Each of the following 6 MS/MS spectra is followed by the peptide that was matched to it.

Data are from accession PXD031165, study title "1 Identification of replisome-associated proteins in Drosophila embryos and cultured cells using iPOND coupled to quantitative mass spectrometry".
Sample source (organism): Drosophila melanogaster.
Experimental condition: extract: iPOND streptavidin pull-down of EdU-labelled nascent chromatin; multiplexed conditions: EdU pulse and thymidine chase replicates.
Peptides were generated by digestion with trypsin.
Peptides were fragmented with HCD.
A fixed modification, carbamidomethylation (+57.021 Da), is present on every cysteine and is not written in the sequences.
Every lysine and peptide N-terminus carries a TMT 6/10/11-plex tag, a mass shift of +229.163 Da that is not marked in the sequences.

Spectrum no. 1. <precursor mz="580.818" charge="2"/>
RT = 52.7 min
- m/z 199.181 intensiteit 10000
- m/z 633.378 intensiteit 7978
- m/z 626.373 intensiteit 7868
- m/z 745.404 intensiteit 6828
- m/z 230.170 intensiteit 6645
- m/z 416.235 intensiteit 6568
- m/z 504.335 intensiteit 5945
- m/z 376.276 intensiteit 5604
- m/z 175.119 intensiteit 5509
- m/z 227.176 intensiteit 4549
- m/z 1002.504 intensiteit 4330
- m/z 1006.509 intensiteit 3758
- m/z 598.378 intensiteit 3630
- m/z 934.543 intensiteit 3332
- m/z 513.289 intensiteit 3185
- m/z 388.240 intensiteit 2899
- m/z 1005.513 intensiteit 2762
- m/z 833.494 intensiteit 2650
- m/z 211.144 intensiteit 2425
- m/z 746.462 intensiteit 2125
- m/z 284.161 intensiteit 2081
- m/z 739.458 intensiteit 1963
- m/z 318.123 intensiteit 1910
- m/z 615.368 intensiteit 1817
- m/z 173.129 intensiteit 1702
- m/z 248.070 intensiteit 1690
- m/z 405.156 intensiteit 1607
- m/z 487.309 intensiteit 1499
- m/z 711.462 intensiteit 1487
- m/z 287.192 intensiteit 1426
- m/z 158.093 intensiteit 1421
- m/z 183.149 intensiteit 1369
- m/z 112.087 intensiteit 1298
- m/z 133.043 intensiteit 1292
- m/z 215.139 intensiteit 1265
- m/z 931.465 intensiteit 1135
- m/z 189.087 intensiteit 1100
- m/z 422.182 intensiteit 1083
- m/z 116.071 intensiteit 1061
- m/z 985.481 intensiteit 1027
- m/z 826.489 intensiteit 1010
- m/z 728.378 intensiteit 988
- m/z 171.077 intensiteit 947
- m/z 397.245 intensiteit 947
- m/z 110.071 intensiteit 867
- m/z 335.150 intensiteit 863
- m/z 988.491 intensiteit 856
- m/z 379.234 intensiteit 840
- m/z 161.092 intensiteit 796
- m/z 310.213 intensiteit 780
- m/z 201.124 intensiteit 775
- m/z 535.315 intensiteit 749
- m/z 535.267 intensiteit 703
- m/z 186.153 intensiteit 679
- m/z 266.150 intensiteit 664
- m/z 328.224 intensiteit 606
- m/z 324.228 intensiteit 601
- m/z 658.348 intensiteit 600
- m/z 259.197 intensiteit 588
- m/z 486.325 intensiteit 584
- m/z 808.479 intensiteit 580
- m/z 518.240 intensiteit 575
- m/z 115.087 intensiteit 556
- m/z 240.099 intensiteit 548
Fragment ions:
- 175.119: y1 +R
- 335.150: y2 +C
- 422.182: y3 +S
- 535.267: y4 +I
- 745.404: y6 +PL
- 287.192: b1 +G
- 416.235: b2 +E
- 513.289: b3 +P
- 626.373: b4 +L
- 739.458: b5 +I
- 826.489: b6 +S
- 158.093: y1-NH3
- 318.123: y2-NH3
- 405.156: y3-NH3
- 518.240: y4-NH3
- 728.378: y6-NH3
- 808.479: b6-H2O
- 259.197: a1
- 388.240: a2
- 598.378: a4
- 711.462: a5
- 324.228: internal-PLI
- 112.087: immonium R-NH3
- 133.043: immonium C(cam)
- 230.170: cleaved tag
Interpretation: GEPLISCR
Match probability: 0.99

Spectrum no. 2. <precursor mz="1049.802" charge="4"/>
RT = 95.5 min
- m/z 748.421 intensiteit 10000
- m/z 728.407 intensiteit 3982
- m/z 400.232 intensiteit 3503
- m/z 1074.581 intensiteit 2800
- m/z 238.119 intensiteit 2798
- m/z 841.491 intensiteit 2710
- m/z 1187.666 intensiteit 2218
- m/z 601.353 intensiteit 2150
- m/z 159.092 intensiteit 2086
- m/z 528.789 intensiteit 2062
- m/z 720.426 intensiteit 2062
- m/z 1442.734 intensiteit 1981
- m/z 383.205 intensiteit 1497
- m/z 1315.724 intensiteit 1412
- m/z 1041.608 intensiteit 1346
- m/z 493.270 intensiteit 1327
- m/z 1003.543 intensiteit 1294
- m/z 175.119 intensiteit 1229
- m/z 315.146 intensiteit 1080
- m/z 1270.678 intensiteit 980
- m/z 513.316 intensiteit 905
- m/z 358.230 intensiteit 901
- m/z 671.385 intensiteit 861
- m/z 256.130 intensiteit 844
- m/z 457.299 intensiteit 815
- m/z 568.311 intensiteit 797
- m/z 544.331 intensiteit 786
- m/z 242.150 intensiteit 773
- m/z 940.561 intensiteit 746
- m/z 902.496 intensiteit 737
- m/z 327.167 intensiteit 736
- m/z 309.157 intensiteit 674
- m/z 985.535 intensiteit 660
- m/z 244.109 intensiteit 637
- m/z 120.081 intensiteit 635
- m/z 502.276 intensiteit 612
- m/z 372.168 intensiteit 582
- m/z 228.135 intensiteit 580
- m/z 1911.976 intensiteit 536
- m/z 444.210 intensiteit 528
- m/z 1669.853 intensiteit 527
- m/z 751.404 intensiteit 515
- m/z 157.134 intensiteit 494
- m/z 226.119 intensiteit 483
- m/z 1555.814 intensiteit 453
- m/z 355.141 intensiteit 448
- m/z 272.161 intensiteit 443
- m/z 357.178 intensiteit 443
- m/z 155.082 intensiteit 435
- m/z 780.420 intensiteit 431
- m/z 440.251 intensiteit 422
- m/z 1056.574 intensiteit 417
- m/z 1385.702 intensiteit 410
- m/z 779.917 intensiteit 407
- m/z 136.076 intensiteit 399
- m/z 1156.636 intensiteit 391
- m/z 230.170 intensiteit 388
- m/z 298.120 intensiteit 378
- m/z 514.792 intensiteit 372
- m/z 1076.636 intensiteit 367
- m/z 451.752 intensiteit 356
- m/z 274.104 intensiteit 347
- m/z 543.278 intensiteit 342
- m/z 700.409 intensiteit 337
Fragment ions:
- 175.119: y1 +R
- 400.232: y3 +PQ
- 513.316: y4 +L
- 671.385: y6 +GT
- 728.407: y7 +G
- 841.491: y8 +I
- 940.561: y9 +V
- 1041.608: y10 +T
- 1156.636: y11 +D
- 1270.678: y12 +N
- 1385.702: y13 +D
- 1442.734: y14 +G
- 1555.814: y15 +L
- 1669.853: y16 +N
- 1911.976: y18 +LE
- 358.230: b1 +Q
- 457.299: b2 +V
- 544.331: b3 +S
- 601.353: b4 +G
- 748.421: b5 +F
- 902.496: b7 +PG
- 1003.543: b8 +T
- 1074.581: b9 +A
- 1187.666: b10 +I
- 1315.724: b11 +Q
- 383.205: y3-NH3
- 985.535: b8-H2O
- 1056.574: b9-H2O
- 720.426: a5
- 155.082: internal-PG
- 226.119: internal-PQ
- 228.135: internal-NL
- 238.119: internal-PGT-H2O
- 242.150: internal-IQ
- 244.109: internal-WG
- 256.130: internal-PGT
- 272.161: internal-TGL
- 274.104: internal-GDT
- 315.146: internal-QW
- 327.167: internal-PGTA
- 357.178: internal-LEN
- 372.168: internal-QWG
- 440.251: internal-TLPQ
- 568.311: internal-PGTAIQ
- 120.081: immonium F
- 159.092: immonium W
- 230.170: cleaved tag
Interpretation: QVSGFPGTAIQWGAIGDTGLVLENLGDNDTVIGGTLPQR
Match probability: 0.99

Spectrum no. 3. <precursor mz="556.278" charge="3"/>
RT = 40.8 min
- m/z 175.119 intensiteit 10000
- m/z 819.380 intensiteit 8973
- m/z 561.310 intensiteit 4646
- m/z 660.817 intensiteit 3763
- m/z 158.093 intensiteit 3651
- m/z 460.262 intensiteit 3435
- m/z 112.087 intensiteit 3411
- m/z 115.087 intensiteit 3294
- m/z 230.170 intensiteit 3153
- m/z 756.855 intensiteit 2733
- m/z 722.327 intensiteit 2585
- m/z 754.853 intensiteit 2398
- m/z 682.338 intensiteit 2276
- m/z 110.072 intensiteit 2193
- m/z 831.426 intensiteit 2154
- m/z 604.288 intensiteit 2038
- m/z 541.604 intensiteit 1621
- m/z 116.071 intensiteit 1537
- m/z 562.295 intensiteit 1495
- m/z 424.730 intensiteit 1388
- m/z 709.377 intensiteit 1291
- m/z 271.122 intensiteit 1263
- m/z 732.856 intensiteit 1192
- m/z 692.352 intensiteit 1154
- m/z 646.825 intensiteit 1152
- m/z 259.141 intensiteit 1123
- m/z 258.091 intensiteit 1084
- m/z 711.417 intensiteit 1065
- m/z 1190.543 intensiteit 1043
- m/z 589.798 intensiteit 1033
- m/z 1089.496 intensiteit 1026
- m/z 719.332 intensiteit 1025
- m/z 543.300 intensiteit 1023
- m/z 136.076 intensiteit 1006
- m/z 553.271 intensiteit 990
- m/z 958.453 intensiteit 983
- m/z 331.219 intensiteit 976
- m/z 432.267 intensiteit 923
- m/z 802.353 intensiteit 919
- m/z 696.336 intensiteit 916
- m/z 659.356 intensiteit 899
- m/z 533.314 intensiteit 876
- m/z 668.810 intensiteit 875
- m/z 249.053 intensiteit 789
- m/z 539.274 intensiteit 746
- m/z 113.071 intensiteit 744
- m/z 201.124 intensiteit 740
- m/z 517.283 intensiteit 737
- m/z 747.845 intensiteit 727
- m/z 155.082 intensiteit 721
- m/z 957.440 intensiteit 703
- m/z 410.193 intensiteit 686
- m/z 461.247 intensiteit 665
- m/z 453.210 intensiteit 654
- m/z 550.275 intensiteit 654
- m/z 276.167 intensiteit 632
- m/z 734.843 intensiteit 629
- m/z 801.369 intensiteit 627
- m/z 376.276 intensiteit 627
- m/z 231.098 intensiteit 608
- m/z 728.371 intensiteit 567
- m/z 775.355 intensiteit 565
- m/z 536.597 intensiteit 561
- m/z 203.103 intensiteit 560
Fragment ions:
- 175.119: y1 +R
- 276.167: y2 +T
- 461.247: y4 +NA
- 562.295: y5 +T
- 722.327: y6 +C
- 819.380: y7 +P
- 410.193: y7++
- 604.288: y10++ +TMR
- 668.810: y11++ +E
- 331.219: b1 +T
- 460.262: b2 +E
- 561.310: b3 +T
- 692.352: b4 +M
- 424.730: b5++ +R
- 553.271: b7++ +PC
- 660.817: b9++ +TN
- 696.336: b10++ +A
- 158.093: y1-NH3
- 259.141: y2-NH3
- 801.369: y7-H2O
- 802.353: y7-NH3
- 958.453: y8-NH3
- 1089.496: y9-NH3
- 1190.543: y10-NH3
- 543.300: b3-H2O
- 831.426: b5-NH3
- 432.267: a2
- 533.314: a3
- 550.275: prec-H2O+++
- 203.103: internal-ET-CO
- 231.098: internal-ET
- 258.091: internal-PC
- 112.087: immonium R-NH3
- 230.170: cleaved tag
Interpretation: TETMRPCTNATR
Match probability: 0.99

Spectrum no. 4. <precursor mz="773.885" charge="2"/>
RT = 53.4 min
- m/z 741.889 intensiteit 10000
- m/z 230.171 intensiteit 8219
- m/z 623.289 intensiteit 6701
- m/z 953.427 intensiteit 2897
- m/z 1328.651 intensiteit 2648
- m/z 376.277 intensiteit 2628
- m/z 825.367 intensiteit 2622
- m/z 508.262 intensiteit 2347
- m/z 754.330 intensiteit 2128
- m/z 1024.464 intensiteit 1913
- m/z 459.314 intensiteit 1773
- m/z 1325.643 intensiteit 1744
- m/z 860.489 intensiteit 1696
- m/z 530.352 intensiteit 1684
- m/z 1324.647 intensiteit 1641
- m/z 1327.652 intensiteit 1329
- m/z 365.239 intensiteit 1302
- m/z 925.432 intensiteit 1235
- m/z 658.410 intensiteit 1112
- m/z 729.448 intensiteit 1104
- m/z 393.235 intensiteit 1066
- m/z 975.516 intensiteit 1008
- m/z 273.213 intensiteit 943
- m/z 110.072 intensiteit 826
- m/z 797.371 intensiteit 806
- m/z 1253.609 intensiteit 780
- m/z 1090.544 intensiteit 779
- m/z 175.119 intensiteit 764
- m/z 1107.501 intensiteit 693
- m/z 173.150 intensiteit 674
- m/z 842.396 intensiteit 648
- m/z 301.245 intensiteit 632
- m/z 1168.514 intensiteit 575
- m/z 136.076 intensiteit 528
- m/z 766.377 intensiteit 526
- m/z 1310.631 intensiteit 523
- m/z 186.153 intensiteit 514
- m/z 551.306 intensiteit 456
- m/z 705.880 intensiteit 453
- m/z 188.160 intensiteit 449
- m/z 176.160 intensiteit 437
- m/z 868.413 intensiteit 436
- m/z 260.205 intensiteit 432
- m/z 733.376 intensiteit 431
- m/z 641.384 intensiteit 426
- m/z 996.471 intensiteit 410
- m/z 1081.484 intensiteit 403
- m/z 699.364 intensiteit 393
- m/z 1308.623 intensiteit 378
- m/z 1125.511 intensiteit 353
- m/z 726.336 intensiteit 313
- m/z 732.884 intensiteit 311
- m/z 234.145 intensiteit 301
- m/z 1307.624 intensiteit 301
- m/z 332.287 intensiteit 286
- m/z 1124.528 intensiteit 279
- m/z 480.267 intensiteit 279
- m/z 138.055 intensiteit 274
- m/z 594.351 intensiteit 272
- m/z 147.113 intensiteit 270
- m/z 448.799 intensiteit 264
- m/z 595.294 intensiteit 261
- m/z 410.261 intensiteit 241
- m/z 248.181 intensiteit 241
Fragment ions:
- 376.277: y1 +K
- 594.351: y3 +AM[Oxidation]
- 393.235: b1 +Y
- 508.262: b2 +D
- 623.289: b3 +D
- 754.330: b4 +M
- 825.367: b5 +A
- 953.427: b6 +Q
- 1024.464: b7 +A
- 459.314: y2-CH4SO
- 530.352: y3-CH4SO
- 658.410: y4-CH4SO
- 729.448: y5-CH4SO
- 860.489: y6-CH4SO
- 975.516: y7-CH4SO
- 1090.544: y8-CH4SO
- 1107.501: b8-CH4SO
- 365.239: a1
- 480.267: a2
- 595.294: a3
- 726.336: a4
- 797.371: a5
- 925.432: a6
- 996.471: a7
- 741.889: prec-CH4SO++
- 136.076: immonium Y
- 230.171: cleaved tag
Interpretation: YDDMAQAM[Oxidation]K
Match probability: 0.99

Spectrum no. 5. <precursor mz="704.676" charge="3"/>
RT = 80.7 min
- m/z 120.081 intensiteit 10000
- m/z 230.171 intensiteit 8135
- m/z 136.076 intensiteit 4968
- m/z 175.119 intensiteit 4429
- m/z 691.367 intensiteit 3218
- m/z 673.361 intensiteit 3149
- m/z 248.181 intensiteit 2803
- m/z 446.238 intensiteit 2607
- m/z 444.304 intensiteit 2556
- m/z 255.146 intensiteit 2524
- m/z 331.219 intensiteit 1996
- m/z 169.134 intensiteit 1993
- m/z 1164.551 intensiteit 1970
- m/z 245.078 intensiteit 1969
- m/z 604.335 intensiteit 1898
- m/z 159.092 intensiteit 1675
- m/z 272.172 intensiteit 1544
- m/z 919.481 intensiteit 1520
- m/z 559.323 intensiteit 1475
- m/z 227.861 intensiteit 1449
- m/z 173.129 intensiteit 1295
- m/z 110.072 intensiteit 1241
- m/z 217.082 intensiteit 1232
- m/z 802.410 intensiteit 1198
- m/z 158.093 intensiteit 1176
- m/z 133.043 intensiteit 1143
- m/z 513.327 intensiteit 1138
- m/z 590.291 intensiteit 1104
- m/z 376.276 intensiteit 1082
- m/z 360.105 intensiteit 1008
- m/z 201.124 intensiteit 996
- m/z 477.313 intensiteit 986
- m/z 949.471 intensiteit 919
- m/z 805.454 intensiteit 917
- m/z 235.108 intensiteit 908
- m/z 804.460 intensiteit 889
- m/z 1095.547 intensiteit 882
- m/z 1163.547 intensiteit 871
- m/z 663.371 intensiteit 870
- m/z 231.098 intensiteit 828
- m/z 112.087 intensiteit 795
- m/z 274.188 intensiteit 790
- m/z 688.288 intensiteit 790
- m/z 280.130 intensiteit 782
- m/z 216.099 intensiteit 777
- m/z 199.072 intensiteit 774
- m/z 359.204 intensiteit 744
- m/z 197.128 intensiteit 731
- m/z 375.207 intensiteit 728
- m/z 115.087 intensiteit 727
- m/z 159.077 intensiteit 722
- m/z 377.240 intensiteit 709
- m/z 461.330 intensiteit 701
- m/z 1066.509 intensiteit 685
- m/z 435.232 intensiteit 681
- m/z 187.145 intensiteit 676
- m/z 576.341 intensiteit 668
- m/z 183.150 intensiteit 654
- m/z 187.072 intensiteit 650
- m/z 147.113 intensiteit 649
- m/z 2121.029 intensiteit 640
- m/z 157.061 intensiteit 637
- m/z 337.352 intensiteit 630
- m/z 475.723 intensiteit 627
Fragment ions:
- 175.119: y1 +R
- 272.172: y2 +P
- 359.204: y3 +S
- 446.238: y4 +S
- 559.323: y5 +L
- 673.361: y6 +N
- 802.410: y7 +E
- 949.471: y8 +F
- 331.219: b1 +T
- 444.304: b2 +L
- 604.335: b3 +C
- 691.367: b4 +S
- 804.460: b5 +I
- 919.481: b6 +D
- 1163.547: b8 +ED
- 158.093: y1-NH3
- 255.146: y2-NH3
- 576.341: a3
- 663.371: a4
- 173.129: internal-SI-CO
- 201.124: internal-SI
- 217.082: internal-DE-CO
- 245.078: internal-DE
- 360.105: internal-DED
- 112.087: immonium R-NH3
- 120.081: immonium F
- 133.043: immonium C(cam)
- 230.171: cleaved tag
Interpretation: TLCSIDEDFENLSSPR
Match probability: 0.99

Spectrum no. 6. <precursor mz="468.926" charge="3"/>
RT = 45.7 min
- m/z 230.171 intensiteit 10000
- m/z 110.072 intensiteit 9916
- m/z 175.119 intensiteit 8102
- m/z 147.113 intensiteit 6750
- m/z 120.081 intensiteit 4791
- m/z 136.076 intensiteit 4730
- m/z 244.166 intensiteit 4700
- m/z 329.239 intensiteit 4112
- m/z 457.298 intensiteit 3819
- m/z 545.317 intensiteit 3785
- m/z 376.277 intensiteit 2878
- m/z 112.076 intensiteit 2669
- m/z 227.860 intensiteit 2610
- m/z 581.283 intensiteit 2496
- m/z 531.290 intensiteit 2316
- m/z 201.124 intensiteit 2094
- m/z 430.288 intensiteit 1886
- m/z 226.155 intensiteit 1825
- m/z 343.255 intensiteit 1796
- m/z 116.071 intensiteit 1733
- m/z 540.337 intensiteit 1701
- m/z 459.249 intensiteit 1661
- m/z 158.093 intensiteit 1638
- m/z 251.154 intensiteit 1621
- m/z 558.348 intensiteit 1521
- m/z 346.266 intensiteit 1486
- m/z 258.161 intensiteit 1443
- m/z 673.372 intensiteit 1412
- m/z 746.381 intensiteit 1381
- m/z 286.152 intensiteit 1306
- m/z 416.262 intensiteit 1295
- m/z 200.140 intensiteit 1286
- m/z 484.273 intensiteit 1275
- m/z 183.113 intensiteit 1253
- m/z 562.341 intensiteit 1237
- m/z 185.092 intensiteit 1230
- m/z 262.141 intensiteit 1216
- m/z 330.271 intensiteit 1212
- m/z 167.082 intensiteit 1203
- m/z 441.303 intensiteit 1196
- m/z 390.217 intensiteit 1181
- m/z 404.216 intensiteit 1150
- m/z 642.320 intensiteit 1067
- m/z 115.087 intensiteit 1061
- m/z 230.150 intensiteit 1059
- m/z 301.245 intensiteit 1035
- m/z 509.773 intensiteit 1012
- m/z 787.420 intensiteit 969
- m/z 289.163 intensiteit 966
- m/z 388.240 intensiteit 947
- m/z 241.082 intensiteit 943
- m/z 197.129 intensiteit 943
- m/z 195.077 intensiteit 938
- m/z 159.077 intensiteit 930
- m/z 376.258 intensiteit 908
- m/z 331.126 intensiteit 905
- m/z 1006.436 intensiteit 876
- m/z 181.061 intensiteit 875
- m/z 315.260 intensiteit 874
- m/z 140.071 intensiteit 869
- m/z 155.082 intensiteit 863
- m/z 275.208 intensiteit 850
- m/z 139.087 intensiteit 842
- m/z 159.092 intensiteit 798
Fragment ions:
- 175.119: y1 +R
- 416.262: y3 +LQ
- 531.290: y4 +D
- 746.381: y6 +SQ
- 329.239: b1 +V
- 457.298: b2 +Q
- 558.348: b3 +T
- 158.093: y1-NH3
- 286.152: y2-NH3
- 642.320: y5-NH3
- 540.337: b3-H2O
- 301.245: a1
- 331.126: internal-SQD
- 230.171: cleaved tag
Interpretation: VQTTSQDLQR
Match probability: 0.99